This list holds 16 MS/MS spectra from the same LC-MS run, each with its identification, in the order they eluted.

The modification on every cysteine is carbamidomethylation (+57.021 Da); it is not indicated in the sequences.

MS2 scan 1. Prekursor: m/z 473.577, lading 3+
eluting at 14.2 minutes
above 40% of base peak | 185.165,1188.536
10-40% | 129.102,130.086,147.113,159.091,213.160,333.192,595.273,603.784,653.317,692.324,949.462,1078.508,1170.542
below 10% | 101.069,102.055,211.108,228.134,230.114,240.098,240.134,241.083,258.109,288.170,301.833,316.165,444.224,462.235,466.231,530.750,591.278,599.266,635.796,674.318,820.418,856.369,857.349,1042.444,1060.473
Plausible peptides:
  LVQEEKTEEWK, 0.99
Fragment matches: 101.069 [imm. Q]; 102.055 [imm. E]; 129.102 [y1-H2O]; 130.086 [y1-NH3]; 147.113 [y1]; 159.091 [imm. W]; 185.165 [a2]; 213.160 [b2]; 228.134 [internal VQ]; 230.114 [internal QE-CO]; 240.098 [internal QE-H2O]; 258.109 [internal QE]; 316.165 [y2-NH3]; 333.192 [y2]; 444.224 [y3-H2O]; 462.235 [y3]; 466.231 [y7-H2O 2+]; 530.750 [y8-H2O 2+]; 591.278 [y4]; 595.273 [y9-NH3 2+]; 603.784 [y9 2+]; 653.317 [y10 2+]; 674.318 [y5-H2O]; 692.324 [y5]; 820.418 [y6]; 949.462 [y7]; 1078.508 [y8]

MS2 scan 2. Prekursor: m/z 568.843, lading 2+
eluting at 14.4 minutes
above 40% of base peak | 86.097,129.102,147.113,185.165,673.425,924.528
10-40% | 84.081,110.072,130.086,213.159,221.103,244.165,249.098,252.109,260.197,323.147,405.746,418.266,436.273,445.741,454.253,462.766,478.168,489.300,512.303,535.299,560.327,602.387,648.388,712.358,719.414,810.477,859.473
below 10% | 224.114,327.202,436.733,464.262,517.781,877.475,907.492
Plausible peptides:
  IVNHAIAGTIK, 0.99
Fragment matches: 84.081 [imm. K-NH3]; 86.097 [imm. L/I]; 110.072 [imm. H]; 129.102 [y1-H2O]; 130.086 [y1-NH3]; 147.113 [y1]; 185.165 [a2]; 213.159 [b2]; 224.114 [internal NH-CO]; 252.109 [internal NH]; 260.197 [y2]; 323.147 [internal NHA]; 327.202 [b3]; 405.746 [y8 2+]; 418.266 [y4]; 454.253 [y9-NH3 2+]; 462.766 [y9 2+]; 464.262 [b4]; 489.300 [y5]; 512.303 [y10 2+]; 535.299 [b5]; 560.327 [precursor-NH3 2+]; 602.387 [y6]; 648.388 [b6]; 673.425 [y7]; 719.414 [b7]; 810.477 [y8]; 859.473 [b9-H2O]; 907.492 [y9-NH3]; 924.528 [y9]

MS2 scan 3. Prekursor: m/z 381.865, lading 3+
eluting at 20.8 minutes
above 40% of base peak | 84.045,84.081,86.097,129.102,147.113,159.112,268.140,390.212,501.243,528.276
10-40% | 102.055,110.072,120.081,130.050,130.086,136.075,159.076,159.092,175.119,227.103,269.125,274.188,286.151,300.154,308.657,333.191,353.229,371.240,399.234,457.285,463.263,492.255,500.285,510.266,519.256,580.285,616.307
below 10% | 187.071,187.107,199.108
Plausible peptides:
  ERLEPEGWK, 0.99
Fragment matches: 84.045 [imm. E-H2O]; 84.081 [imm. K-NH3]; 86.097 [imm. L/I]; 102.055 [a1]; 129.102 [y1-H2O]; 130.086 [y1-NH3]; 147.113 [y1]; 159.076 [internal EG-CO]; 159.092 [imm. W]; 187.071 [internal EG]; 199.108 [internal EP-CO]; 227.103 [internal EP]; 268.140 [b2-H2O]; 269.125 [b2-NH3]; 286.151 [b2]; 308.657 [y5 2+]; 333.191 [y2]; 371.240 [a3]; 390.212 [y3]; 399.234 [b3]; 500.285 [a4]; 501.243 [y4-H2O]; 510.266 [b4-H2O]; 519.256 [y4]; 528.276 [b4]; 616.307 [y5]

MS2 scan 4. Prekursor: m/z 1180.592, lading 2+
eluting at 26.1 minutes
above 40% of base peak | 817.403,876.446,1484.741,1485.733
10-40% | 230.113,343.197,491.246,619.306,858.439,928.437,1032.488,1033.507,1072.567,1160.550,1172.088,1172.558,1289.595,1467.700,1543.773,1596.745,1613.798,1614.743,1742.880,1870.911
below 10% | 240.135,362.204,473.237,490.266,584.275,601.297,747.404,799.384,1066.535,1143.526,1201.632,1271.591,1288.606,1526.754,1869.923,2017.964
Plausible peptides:
  TQLFEKEPVQQSQPTQEQSK, 0.99
Fragment matches: 230.113 [b2]; 343.197 [b3]; 362.204 [y3]; 473.237 [b4-NH3]; 490.266 [b4]; 491.246 [y4]; 601.297 [b5-H2O]; 619.306 [b5]; 747.404 [b6]; 817.403 [y7]; 858.439 [b7-H2O]; 876.446 [b7]; 928.437 [y8-NH3]; 1032.488 [y9]; 1072.567 [b9]; 1143.526 [y10-NH3]; 1160.550 [y10]; 1271.591 [y11-NH3]; 1288.606 [y11]; 1467.700 [y13-NH3]; 1484.741 [y13]; 1485.733 [y13 isotope]; 1526.754 [b13-NH3]; 1543.773 [b13]; 1596.745 [y14-NH3]; 1869.923 [b16]; 1870.911 [y16]; 2017.964 [y17]

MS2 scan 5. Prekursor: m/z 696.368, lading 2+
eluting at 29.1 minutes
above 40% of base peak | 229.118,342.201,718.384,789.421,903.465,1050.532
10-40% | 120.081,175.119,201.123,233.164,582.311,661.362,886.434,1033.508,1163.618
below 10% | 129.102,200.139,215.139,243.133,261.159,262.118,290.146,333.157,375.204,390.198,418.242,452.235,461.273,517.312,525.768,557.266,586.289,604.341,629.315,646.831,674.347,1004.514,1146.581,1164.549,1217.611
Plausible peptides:
  VELFNAGGSVKDR, 0.99
Fragment matches: 120.081 [imm. F]; 175.119 [y1]; 201.123 [a2]; 215.139 [internal EL-CO]; 229.118 [b2]; 233.164 [internal LF-CO]; 243.133 [internal EL]; 261.159 [internal LF]; 262.118 [internal FN]; 290.146 [y2]; 333.157 [internal FNA]; 342.201 [b3]; 375.204 [internal LFN]; 418.242 [y3]; 452.235 [y9 2+]; 517.312 [y4]; 525.768 [y10 2+]; 582.311 [y11 2+]; 586.289 [b5-NH3]; 604.341 [y5]; 646.831 [y12 2+]; 661.362 [y6]; 674.347 [b6]; 718.384 [y7]; 789.421 [y8]; 886.434 [y9-NH3]; 903.465 [y9]; 1033.508 [y10-NH3]; 1050.532 [y10]; 1146.581 [y11-NH3]; 1163.618 [y11]; 1217.611 [b12]

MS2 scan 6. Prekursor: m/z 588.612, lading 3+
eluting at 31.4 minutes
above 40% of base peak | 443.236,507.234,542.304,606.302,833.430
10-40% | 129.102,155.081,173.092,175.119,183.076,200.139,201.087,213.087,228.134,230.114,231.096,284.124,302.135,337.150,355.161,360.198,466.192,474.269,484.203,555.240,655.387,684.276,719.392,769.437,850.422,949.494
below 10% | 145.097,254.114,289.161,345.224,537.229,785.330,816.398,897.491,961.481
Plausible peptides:
  EAATEAETQNLVM[Oxidation]ANR, 0.99
Fragment matches: 173.092 [a2]; 175.119 [y1]; 183.076 [b2-H2O]; 200.139 [internal NL-CO]; 201.087 [b2]; 213.087 [internal TE-H2O]; 228.134 [internal NL]; 230.114 [internal TQ]; 231.096 [internal TE]; 254.114 [b3-H2O]; 284.124 [internal ATE-H2O]; 289.161 [y2]; 302.135 [internal ATE]; 355.161 [b4-H2O]; 360.198 [y3]; 443.236 [y4-CH4SO]; 484.203 [b5-H2O]; 507.234 [y4]; 542.304 [y5-CH4SO]; 555.240 [b6-H2O]; 606.302 [y5]; 655.387 [y6-CH4SO]; 719.392 [y6]; 785.330 [b8-H2O]; 816.398 [y7-NH3]; 833.430 [y7]; 897.491 [y8-CH4SO]; 961.481 [y8]

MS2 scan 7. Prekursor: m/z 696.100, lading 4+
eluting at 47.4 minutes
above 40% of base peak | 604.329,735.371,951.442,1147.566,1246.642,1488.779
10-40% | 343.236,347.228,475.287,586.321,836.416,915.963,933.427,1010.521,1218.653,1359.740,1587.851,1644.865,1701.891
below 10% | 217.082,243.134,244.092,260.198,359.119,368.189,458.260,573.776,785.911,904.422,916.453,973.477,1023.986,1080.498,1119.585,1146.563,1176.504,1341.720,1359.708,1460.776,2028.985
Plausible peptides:
  KLTPNGQGVDHVIEVGGEDTMEQSLK, 0.99
Fragment matches: 217.082 [internal DT]; 243.134 [internal IE]; 244.092 [internal GGE]; 260.198 [y2]; 343.236 [b3]; 347.228 [y3]; 359.119 [internal GGED]; 368.189 [y6 2+]; 458.260 [y4-NH3]; 475.287 [y4]; 586.321 [y5-H2O]; 604.329 [y5]; 735.371 [y6]; 785.911 [b15-NH3 2+]; 836.416 [y7]; 915.963 [b18 2+]; 933.427 [y8-H2O]; 951.442 [y8]; 973.477 [b19 2+]; 1010.521 [b10]; 1080.498 [y9]; 1176.504 [y11-H2O]; 1218.653 [a12]; 1246.642 [b12]; 1341.720 [b13-H2O]; 1359.740 [b13]; 1460.776 [a14]; 1488.779 [b14]; 1587.851 [b15]; 1644.865 [b16]; 1701.891 [b17]; 2028.985 [b20-H2O]

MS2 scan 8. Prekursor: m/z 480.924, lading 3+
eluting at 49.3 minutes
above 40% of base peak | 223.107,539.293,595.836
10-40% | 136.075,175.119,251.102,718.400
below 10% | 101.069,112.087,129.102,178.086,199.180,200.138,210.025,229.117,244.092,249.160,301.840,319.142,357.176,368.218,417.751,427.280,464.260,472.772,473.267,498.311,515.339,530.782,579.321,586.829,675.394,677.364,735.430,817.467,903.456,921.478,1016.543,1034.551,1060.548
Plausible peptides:
  SYLDQVGYALRR, 0.99
Fragment matches: 112.087 [imm. R-NH3]; 136.075 [imm. Y]; 175.119 [y1]; 223.107 [a2]; 229.117 [internal LD]; 244.092 [internal DQ]; 251.102 [b2]; 357.176 [internal LDQ]; 368.218 [y6 2+]; 417.751 [y7 2+]; 427.280 [y3-NH3]; 473.267 [y8-NH3 2+]; 498.311 [y4-NH3]; 515.339 [y4]; 530.782 [y9-NH3 2+]; 539.293 [y9 2+]; 586.829 [y10-H2O 2+]; 595.836 [y10 2+]; 677.364 [y11 2+]; 718.400 [y6-NH3]; 735.430 [y6]; 817.467 [y7-NH3]; 1060.548 [y9-NH3]

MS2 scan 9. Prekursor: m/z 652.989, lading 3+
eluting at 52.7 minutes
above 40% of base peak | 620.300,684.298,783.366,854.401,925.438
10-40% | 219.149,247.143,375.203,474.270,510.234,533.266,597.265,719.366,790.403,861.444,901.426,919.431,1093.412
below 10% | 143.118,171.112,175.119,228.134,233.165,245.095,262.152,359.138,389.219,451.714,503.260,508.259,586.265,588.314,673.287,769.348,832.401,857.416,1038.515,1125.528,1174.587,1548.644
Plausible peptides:
  FVQVGGPM[Oxidation]SLAAVSSTM[Oxidation]SR, 0.99
Fragment matches: 143.118 [internal AV-CO]; 171.112 [internal AV]; 175.119 [y1]; 219.149 [a2]; 228.134 [internal VQ]; 245.095 [internal PM[Oxidation]]; 247.143 [b2]; 262.152 [y2]; 359.138 [internal GGPM[Oxidation]]; 375.203 [b3]; 474.270 [b4]; 510.234 [y4]; 533.266 [y5-CH4SO]; 588.314 [b6]; 597.265 [y5]; 620.300 [y6-CH4SO]; 684.298 [y6]; 719.366 [y7-CH4SO]; 783.366 [y7]; 790.403 [y8-CH4SO]; 832.401 [b8]; 854.401 [y8]; 861.444 [y9-CH4SO]; 901.426 [b9-H2O]; 919.431 [b9]; 925.438 [y9]; 1038.515 [y10]; 1174.587 [b12]

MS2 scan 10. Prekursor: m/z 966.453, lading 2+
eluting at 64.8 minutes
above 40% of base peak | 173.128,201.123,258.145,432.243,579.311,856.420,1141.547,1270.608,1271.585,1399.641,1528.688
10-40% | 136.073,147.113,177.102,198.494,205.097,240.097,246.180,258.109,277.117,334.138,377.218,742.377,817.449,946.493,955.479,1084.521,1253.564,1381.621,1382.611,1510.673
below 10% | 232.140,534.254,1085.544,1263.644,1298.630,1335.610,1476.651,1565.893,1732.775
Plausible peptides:
  SLGFEQEGEVNYFGEVK, 0.99
Fragment matches: 136.073 [imm. Y]; 147.113 [y1]; 173.128 [a2]; 177.102 [internal GF-CO]; 201.123 [b2]; 205.097 [internal GF]; 240.097 [internal EQ-H2O]; 246.180 [y2]; 258.109 [internal EQ]; 258.145 [b3]; 277.117 [internal FE]; 334.138 [internal GFE]; 432.243 [y4]; 534.254 [b5]; 579.311 [y5]; 742.377 [y6]; 856.420 [y7]; 955.479 [y8]; 1084.521 [y9]; 1141.547 [y10]; 1253.564 [y11-NH3]; 1270.608 [y11]; 1381.621 [y12-NH3]; 1510.673 [y13-NH3]

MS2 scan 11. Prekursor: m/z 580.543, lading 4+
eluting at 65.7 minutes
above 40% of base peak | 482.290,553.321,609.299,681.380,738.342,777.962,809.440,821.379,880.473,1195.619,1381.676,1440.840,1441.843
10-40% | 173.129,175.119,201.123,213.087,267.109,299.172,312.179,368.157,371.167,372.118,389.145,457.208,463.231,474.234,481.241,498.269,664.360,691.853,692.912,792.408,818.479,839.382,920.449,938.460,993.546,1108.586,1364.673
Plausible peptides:
  HETLQETVWSDIAQQAGLHR, 0.99
Fragment matches: 173.129 [internal TV-CO]; 175.119 [y1]; 201.123 [internal TV]; 267.109 [b2]; 312.179 [y2]; 368.157 [b3]; 389.145 [internal WSD]; 463.231 [b4-H2O]; 474.234 [internal TVWS]; 481.241 [b4]; 553.321 [y5]; 609.299 [b5]; 681.380 [y6]; 738.342 [b6]; 792.408 [y7-NH3]; 809.440 [y7]; 821.379 [b7-H2O]; 839.382 [b7]; 880.473 [y8]; 920.449 [b8-H2O]; 938.460 [b8]; 1108.586 [y10]; 1195.619 [y11]; 1364.673 [y12-NH3]

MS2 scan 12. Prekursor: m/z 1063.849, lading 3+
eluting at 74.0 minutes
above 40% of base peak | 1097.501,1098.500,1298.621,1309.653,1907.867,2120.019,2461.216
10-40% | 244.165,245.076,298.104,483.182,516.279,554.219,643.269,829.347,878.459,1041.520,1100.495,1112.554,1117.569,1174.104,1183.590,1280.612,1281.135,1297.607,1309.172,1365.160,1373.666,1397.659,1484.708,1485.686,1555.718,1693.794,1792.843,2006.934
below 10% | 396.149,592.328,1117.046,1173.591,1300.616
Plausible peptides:
  EADEQGVDLLLVDTGDRVEGNGLYDASNPK, 0.90
Fragment matches: 244.165 [y2]; 298.104 [b3-H2O]; 516.279 [y5]; 1117.046 [y21 2+]; 1173.591 [y22 2+]; 1183.590 [b11]; 1309.172 [y25 2+]; 1397.659 [b13]; 1555.718 [b15]; 1792.843 [y17]; 1907.867 [y18]; 2006.934 [y19]; 2120.019 [y20]; 2461.216 [y23]

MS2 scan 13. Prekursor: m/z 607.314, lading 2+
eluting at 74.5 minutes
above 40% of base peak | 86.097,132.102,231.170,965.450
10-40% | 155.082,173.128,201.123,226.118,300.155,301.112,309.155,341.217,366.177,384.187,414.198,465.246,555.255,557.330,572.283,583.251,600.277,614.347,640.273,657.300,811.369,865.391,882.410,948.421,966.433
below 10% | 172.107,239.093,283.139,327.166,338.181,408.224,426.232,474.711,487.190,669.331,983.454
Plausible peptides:
  IGENWGPGATVL, 0.99
Fragment matches: 86.097 [imm. L/I]; 132.102 [y1]; 155.082 [internal GP]; 173.128 [internal TV-CO]; 201.123 [internal TV]; 226.118 [internal PGA]; 231.170 [y2]; 283.139 [internal GPGA]; 300.155 [b3]; 301.112 [internal GEN]; 327.166 [internal PGAT]; 414.198 [b4]; 426.232 [internal PGATV]; 487.190 [internal GENW]; 557.330 [y6]; 572.283 [a5]; 583.251 [b5-NH3]; 600.277 [b5]; 614.347 [y7]; 640.273 [b6-NH3]; 657.300 [b6]; 811.369 [b8]; 865.391 [b9-NH3]; 882.410 [b9]; 965.450 [b10-H2O]; 966.433 [b10-NH3]; 983.454 [b10]

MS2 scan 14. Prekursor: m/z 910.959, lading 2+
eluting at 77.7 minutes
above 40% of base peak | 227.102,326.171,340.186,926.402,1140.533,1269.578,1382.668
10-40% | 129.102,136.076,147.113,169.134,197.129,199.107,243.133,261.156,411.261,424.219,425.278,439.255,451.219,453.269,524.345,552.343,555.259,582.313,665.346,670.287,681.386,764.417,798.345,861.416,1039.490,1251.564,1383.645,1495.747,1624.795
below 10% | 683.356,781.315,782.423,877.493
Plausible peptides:
  VPELLETIQQDMYNK, 0.99
Fragment matches: 129.102 [y1-H2O]; 136.076 [imm. Y]; 147.113 [y1]; 169.134 [a2]; 197.129 [b2]; 199.107 [internal PE-CO]; 227.102 [internal PE]; 243.133 [internal EL]; 261.156 [y2]; 326.171 [b3]; 340.186 [internal PEL]; 411.261 [a4]; 424.219 [y3]; 439.255 [b4]; 453.269 [internal PELL]; 524.345 [a5]; 552.343 [b5]; 555.259 [y4]; 582.313 [internal PELLE]; 670.287 [y5]; 681.386 [b6]; 764.417 [b7-H2O]; 781.315 [y6-NH3]; 782.423 [b7]; 798.345 [y6]; 926.402 [y7]; 1039.490 [y8]; 1140.533 [y9]; 1251.564 [y10-H2O]; 1269.578 [y10]; 1382.668 [y11]; 1495.747 [y12]; 1624.795 [y13]

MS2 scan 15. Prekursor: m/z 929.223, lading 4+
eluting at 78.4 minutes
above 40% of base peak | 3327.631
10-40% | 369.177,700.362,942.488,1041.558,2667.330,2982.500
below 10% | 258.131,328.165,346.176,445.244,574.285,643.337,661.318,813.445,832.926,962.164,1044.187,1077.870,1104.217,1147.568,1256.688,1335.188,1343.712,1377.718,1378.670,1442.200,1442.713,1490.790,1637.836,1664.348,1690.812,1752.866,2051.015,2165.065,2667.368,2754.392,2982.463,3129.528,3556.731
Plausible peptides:
  GVTEPTFVESPLYKDQGIDFFSSKVELGPNGVEK, 0.99
Fragment matches: 328.165 [internal PTF-H2O]; 346.176 [internal PTF]; 369.177 [b4-H2O]; 445.244 [internal PTFV]; 574.285 [internal PTFVE]; 643.337 [y6]; 661.318 [internal PTFVES]; 700.362 [y7]; 813.445 [y8]; 942.488 [y9]; 1041.558 [y10]; 1147.568 [y21 2+]; 1256.688 [y12]; 1343.712 [y13]; 1377.718 [y25 2+]; 1442.200 [y26 2+]; 1442.713 [b26-NH3 2+]; 1490.790 [y14]; 1637.836 [y15]; 1664.348 [y30 2+]; 1752.866 [y16]; 2051.015 [y19]; 2667.368 [y24]; 2754.392 [y25]; 2982.500 [y27]; 3129.528 [y28]; 3327.631 [y30]

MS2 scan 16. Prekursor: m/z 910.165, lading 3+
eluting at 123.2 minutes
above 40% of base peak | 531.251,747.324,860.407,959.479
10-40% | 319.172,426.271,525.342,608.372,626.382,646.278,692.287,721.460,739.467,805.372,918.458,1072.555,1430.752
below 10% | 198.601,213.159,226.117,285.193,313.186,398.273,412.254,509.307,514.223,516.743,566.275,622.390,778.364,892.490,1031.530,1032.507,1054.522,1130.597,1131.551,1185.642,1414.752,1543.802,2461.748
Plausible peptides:
  LAAGLVTLPQSTYDLILVLTDPDGSR, 0.99
Fragment matches: 213.159 [internal LV]; 226.117 [internal PQ]; 285.193 [a4]; 313.186 [b4]; 319.172 [y3]; 398.273 [a5]; 426.271 [b5]; 514.223 [y5-NH3]; 525.342 [b6]; 531.251 [y5]; 608.372 [b7-H2O]; 626.382 [b7]; 646.278 [y6]; 692.287 [internal PQSTYD]; 721.460 [b8-H2O]; 739.467 [b8]; 747.324 [y7]; 860.407 [y8]; 959.479 [y9]; 1072.555 [y10]; 1185.642 [y11]; 1430.752 [b14]

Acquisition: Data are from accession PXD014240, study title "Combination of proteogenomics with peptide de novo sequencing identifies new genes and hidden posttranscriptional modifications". Organism: Sordaria macrospora. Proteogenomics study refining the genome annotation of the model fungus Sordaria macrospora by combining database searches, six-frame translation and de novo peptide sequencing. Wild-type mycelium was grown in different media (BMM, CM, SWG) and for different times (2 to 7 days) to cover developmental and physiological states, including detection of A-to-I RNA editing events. The sample: strain: R19027 (wild type); genotype: wild type; genome: PRJNA391581; material: mycelium; time: 7 days; medium: BMM liquid medium; method: trypsin digestion, pH 8. Protease for the digest: trypsin.